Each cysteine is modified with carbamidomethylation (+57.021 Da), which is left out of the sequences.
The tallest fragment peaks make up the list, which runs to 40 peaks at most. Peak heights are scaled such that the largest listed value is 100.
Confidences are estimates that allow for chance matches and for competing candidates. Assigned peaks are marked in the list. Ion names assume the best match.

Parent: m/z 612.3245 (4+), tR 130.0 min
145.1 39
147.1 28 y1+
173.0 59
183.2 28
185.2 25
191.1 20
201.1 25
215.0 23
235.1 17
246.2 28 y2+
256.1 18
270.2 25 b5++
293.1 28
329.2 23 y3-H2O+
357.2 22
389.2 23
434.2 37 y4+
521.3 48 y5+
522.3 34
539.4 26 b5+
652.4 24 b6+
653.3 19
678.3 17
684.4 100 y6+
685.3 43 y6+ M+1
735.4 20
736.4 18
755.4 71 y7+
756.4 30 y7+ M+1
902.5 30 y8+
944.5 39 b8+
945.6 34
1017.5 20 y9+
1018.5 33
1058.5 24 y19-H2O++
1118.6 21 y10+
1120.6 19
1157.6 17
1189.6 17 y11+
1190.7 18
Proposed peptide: IKAEPLYELVTATDFAYSSTVK
P(correct): 99%
Calculated monoisotopic mass: 2445.2679 Da
Matched intensity: 53%
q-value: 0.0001
Neutral mass: 2445.269 Da
Order taken from the database: I1-P5, Y7-E8, L9-T11, S19-T20

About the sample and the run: Sample source (organism): Mus musculus. The protease used was trypsin. Expect fragment mass errors of up to 0.5 m/z.